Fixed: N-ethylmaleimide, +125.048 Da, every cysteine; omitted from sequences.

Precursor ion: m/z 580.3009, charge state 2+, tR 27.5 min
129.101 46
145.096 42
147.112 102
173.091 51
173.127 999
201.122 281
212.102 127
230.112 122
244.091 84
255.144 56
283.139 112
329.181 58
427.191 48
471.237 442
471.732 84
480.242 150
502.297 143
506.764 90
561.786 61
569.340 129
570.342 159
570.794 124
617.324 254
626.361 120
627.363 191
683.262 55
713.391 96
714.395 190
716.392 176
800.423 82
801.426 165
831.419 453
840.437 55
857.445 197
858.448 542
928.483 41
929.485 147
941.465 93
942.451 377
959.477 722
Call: TVQDVDNQIK
Assignment confidence: 99%
Precursor mass error: -0.7 ppm
Explained intensity: 60%
Measured neutral mass: 1158.587 Da
Fragment ions:
129.101 y1-H2O
147.112 y1
173.127 a2
201.122 b2
244.091 QD internal
329.181 b3
471.237 y8-H2O^2
471.732 y8-NH3^2
480.242 y8^2
502.297 y4
617.324 y5
716.392 y6
831.419 y7
941.465 y8-H2O
942.451 y8-NH3
959.477 y8
Probably mixed in: GATAGSSGPPSLR (2+), giving b3 230.112, y5 569.340, y6 626.361, y7 713.391, y8 800.423, y9 857.445, y10 928.483

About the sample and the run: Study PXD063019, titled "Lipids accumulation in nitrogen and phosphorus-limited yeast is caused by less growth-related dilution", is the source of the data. The study covers Yarrowia lipolytica and Rhodotorula toruloides. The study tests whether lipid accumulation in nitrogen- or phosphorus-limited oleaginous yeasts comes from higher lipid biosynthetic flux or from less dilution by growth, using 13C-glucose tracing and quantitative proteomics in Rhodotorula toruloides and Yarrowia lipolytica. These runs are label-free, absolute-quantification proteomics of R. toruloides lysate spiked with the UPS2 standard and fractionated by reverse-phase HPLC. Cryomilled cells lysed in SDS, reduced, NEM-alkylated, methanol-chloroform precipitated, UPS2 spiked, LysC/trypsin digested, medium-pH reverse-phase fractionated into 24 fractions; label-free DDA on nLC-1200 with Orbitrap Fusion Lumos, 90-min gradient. Sample conditions: strain: IFO0880; material: cells; method: label-free data-dependent acquisition, Orbitrap Fusion Lumos. Proteolytic enzyme: trypsin. Fragmentation: HCD.